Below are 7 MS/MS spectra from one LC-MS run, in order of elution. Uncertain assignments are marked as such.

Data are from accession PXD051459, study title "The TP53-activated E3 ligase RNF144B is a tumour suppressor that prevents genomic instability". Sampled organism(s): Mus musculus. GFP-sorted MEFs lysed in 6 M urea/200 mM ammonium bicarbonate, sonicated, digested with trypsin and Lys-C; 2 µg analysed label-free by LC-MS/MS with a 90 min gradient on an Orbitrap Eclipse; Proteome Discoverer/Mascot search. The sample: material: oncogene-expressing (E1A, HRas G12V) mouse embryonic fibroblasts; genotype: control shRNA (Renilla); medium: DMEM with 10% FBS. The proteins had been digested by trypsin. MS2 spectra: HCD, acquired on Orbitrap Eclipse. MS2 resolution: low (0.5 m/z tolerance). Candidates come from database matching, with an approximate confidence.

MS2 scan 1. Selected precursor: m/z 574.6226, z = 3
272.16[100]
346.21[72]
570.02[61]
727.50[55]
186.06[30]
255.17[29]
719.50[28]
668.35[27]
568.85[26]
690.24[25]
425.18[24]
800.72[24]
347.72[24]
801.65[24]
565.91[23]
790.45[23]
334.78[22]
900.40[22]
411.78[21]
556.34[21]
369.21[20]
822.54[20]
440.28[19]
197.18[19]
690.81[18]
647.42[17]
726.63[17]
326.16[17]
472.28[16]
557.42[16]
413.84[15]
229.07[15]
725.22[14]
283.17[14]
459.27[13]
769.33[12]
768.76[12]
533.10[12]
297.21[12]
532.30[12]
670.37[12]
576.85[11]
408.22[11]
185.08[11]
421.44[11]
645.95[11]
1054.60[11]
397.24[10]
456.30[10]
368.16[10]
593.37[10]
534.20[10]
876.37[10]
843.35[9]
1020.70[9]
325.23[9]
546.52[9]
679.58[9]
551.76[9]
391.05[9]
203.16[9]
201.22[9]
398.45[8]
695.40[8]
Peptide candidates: {"ERPGTNSTGPGPMAPPR": "fairly confident"}
Mass error: +8.4 ppm; Matched intensity: 24%; Neutral mass: 1720.846 Da
Labelled peaks:
* 255.17 = y2-NH3
* 272.16 = y2
* 334.78 = y6++
* 369.21 = y3
* 411.78 = y8++
* 568.85 = parent-H2O+++
* 668.35 = y6
* 670.37 = y14++
* 843.35 = b8
* 900.40 = b9

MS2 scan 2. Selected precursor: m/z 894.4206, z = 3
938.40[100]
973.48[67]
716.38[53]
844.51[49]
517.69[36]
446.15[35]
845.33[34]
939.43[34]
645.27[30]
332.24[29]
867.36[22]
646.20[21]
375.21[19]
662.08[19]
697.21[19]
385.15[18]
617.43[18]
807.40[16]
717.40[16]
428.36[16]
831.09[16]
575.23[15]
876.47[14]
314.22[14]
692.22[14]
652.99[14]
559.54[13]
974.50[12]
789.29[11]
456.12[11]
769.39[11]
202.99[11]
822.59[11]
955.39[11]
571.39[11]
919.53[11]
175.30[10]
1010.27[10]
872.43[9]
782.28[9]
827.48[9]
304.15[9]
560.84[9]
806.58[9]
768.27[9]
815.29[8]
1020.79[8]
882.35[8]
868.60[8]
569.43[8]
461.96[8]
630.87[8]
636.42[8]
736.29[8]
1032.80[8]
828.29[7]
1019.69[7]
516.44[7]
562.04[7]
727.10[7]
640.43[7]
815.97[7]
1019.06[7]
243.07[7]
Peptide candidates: {"MAEIGEHVAPSEAAN(deam)SLEQAQAAAER": "fairly confident"}
Mass error: +0.0 ppm; Matched intensity: 59%; Neutral mass: 2680.240 Da
Labelled peaks:
* 175.30 = y1
* 202.99 = b2
* 304.15 = y2
* 332.24 = b3
* 375.21 = y3
* 446.15 = y4
* 645.27 = y6
* 652.99 = b13-H2O++
* 662.08 = b13++
* 697.21 = b14++
* 716.38 = y7
* 717.40 = y7 iso1
* 768.27 = b7
* 827.48 = y8-NH3 or y24+++
* 844.51 = y8
* 845.33 = y8 iso1
* 867.36 = b8
* 872.43 = y17++
* 919.53 = b18++
* 938.40 = b9
* 939.43 = b9 iso1
* 955.39 = y9-H2O
* 973.48 = y9
* 974.50 = y9 iso1
* 1019.06 = b20++

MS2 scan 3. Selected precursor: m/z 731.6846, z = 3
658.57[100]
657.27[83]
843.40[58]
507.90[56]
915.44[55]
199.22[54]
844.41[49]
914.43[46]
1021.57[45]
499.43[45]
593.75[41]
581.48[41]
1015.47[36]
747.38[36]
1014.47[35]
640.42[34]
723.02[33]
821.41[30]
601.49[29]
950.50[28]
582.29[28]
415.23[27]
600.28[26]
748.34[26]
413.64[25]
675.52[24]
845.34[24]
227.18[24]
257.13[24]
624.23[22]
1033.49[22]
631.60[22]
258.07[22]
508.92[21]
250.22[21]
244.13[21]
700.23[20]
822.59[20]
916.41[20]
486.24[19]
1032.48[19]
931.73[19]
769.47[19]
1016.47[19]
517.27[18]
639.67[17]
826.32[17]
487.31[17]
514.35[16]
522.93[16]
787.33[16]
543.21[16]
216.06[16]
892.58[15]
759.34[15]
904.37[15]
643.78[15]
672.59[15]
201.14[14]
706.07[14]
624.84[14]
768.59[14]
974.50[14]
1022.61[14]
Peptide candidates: unknown
Neutral mass: 2192.032 Da

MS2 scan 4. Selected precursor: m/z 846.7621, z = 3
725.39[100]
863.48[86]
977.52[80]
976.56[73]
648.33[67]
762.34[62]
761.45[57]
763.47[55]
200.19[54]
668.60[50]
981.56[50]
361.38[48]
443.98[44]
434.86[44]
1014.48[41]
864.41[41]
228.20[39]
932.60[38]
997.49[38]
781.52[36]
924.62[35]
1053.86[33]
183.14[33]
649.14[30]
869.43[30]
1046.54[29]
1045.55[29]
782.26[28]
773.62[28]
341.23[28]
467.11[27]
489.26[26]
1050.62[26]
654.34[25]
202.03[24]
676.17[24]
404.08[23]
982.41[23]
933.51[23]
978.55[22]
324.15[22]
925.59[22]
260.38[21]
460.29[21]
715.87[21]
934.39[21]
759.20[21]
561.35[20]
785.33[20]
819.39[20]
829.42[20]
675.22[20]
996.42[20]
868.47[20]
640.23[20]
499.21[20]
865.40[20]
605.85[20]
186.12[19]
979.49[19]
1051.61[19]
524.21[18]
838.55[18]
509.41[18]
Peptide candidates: {"QVLSNENTQLNSNNGYLSTVTIK as its M+1 isotope": "fairly confident"}
Matched intensity: 34%; Neutral mass: 2537.264 Da (M+1 peak)
Labelled peaks:
* 200.19 = a2
* 228.20 = b2
* 260.38 = y2
* 324.15 = b3-NH3
* 341.23 = b3
* 361.38 = y3
* 460.29 = y4
* 524.21 = b5-H2O
* 561.35 = y5
* 648.33 = y6
* 654.34 = b6-NH3
* 761.45 = y7
* 762.34 = y14++
* 785.33 = b7
* 869.43 = b8-NH3
* 924.62 = y8
* 925.59 = y8 iso1
* 981.56 = y9
* 982.41 = y9 iso1
* 996.42 = b9-H2O
* 1014.48 = b9

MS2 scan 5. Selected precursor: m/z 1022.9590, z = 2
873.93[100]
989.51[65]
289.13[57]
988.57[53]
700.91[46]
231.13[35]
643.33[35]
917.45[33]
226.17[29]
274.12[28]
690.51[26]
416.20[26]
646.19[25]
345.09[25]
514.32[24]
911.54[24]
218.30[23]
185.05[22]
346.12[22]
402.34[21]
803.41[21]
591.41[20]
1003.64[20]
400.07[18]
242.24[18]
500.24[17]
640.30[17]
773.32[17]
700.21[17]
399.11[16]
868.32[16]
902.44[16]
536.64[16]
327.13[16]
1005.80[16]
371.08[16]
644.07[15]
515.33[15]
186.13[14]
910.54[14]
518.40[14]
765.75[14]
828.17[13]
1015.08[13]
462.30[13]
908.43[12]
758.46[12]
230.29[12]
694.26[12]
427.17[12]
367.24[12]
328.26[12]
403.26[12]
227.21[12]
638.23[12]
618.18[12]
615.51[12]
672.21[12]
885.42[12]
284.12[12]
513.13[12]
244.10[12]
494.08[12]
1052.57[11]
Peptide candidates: {"DDANNDPQWSEEQ(deam)LIAAK": "leaning", "DDANN(deam)DPQWSEEQLIAAK": "doubtful"}
These differ only in where the modification sits.
Neutral mass: 2043.903 Da
Labelled peaks for the leading candidate:
* 218.30 = y2
* 231.13 = b2
* 274.12 = a3
* 284.12 = b3-H2O
* 289.13 = y3
* 399.11 = b4-NH3
* 402.34 = y4
* 416.20 = b4
* 513.13 = b5-NH3
* 700.91 = y12++
* 758.46 = y13++
* 902.44 = y8
* 989.51 = y9

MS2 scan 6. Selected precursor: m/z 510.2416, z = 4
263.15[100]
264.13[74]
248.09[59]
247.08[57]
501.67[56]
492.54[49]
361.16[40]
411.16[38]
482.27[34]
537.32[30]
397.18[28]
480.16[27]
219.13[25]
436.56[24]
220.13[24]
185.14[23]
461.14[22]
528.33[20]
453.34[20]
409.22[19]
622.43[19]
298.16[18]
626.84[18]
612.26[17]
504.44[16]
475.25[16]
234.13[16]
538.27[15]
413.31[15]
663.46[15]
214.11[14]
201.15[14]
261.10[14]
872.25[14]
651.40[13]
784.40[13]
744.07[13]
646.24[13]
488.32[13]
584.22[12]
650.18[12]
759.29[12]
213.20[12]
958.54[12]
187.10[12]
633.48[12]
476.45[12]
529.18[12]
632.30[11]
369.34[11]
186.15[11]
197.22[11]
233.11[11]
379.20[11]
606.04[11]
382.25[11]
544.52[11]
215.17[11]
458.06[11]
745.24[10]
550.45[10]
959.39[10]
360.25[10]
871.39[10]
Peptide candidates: {"WWDNLN(deam)HLSPFVDHEK": "doubtful", "WWDN(deam)LNHLSPFVDHEK": "doubtful"}
These differ only in where the modification sits.
Neutral mass: 2036.937 Da
Labelled peaks for the leading candidate:
* 413.31 = y3
* 488.32 = b3
* 528.33 = y4
* 584.22 = b9++ or b4-H2O
* 871.39 = y7
* 958.54 = y8

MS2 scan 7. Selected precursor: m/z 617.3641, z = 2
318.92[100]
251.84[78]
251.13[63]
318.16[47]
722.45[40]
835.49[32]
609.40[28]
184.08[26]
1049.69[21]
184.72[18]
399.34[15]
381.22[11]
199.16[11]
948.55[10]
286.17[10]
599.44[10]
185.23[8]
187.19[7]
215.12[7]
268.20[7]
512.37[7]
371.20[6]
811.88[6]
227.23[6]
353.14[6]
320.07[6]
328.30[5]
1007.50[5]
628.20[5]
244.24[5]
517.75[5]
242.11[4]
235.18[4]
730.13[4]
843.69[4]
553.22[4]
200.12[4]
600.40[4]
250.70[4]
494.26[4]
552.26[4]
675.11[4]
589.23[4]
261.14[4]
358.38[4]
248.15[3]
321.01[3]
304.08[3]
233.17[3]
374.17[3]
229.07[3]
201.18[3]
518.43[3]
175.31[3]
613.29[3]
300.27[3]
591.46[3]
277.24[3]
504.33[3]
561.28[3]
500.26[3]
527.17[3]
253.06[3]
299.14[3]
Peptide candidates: {"AITLIIGTFER": "confident"}
Mass error: +0.6 ppm; Matched intensity: 26%; Neutral mass: 1232.714 Da
Labelled peaks:
* 175.31 = y1
* 268.20 = b3-H2O
* 286.17 = b3
* 381.22 = b4-H2O
* 399.34 = b4
* 512.37 = b5
* 552.26 = y4
* 609.40 = y5
* 722.45 = y6
* 835.49 = y7
* 948.55 = y8
* 1049.69 = y9